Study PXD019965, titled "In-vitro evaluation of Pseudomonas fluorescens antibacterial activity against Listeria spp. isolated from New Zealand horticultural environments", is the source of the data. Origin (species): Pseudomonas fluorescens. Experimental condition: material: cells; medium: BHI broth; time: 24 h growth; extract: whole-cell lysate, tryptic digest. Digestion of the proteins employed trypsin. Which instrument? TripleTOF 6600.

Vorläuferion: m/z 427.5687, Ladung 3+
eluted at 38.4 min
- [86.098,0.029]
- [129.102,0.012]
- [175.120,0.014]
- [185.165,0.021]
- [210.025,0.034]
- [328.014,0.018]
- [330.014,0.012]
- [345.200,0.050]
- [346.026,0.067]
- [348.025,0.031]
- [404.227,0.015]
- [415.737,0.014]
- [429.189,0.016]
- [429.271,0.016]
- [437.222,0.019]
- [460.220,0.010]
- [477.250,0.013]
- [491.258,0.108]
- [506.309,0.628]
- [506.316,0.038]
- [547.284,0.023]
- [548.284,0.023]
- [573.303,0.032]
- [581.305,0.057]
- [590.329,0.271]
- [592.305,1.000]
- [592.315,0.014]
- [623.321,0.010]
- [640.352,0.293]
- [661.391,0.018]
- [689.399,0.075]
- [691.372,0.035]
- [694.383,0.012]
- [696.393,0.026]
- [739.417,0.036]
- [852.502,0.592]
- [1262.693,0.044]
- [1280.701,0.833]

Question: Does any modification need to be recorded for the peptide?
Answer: Nope.

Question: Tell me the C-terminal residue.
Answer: That is arginine (R).

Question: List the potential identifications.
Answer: AKYNLVTSQTR
Certainty: almost certain, 99%
Other possibilities: none

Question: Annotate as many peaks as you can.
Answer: immonium L/I 86.098, y1 175.120, b6^2 345.200, y3 404.227, b4-NH3 460.220, b4 477.250, y4 491.258, b5-NH3 573.303, b5 590.329, y5 592.305, b6 689.399, y6 691.372, prec 1280.701

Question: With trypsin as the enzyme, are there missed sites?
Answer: 1, namely after K2.

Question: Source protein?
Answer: Amino acid ABC transporter substrate-binding protein (CFN16_21960, A0A345V1U3), residues 86 to 96 (not unique: other genes encoding it, 6).

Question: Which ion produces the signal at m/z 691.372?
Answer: At m/z 691.372 the ion is y6, which denotes the last 6 residues (VTSQTR), charge 1+.

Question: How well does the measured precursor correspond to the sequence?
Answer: theoretical_mz=427.5701; error=-3.3 ppm.